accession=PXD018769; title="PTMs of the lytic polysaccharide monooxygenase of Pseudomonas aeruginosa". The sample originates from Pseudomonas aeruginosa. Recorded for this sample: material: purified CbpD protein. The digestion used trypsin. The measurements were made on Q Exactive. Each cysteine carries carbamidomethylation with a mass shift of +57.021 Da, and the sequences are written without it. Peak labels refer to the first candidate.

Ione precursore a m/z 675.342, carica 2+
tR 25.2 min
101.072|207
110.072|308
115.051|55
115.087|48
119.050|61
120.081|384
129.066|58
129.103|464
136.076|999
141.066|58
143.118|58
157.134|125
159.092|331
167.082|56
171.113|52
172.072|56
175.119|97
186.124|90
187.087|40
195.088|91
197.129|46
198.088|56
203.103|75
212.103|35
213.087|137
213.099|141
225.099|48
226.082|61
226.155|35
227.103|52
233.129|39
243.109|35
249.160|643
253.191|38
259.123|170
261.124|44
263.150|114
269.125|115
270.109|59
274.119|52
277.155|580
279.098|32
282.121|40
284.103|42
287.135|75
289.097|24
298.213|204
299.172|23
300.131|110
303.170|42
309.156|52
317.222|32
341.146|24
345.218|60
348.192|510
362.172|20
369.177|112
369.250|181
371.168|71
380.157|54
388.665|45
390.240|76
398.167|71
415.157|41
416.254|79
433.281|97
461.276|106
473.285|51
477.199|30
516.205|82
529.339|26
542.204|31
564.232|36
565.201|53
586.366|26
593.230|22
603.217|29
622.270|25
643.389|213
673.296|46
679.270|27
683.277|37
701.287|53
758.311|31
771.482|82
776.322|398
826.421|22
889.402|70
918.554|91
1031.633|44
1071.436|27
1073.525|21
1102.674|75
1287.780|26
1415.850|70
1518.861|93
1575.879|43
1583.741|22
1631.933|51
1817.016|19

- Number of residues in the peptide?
  Peptide length = 12 residues.

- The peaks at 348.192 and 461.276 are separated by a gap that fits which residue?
  Between the peaks lies a gap of 113.084, matching leucine or isoleucine (L/I), for which the residue mass is 113.084.

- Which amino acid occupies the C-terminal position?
  It is glycine (G).

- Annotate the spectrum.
  imm(H) 110.072; imm(Y) 136.076; y2-18 195.088; y2 213.099; a2 249.160; b2 277.155; y3-18 282.121; LAL internal 298.213; y3 300.131; b3 348.192; PYT internal 362.172; y7(2+) 388.665; y4 415.157; a4 433.281; b4 461.276; PYTD internal 477.199; y5 516.205; PYTDS internal 564.232; y6 679.270; PYTDSH internal 701.287; y7-18 758.311; y7 776.322; y8 889.402; y10 1073.525

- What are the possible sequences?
  1) YLALLPYTDSHG 0.99

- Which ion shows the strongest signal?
  The ion imm(Y) accounts for m/z 136.076: the immonium ion of tyrosine.

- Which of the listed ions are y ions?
  y2, y3, y4, y5, y6, y7, y8 and y10.

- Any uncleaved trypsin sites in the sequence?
  Zero.

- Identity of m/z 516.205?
  The signal at m/z 516.205 is annotated y5: the last 5 residues (TDSHG), charge 1+.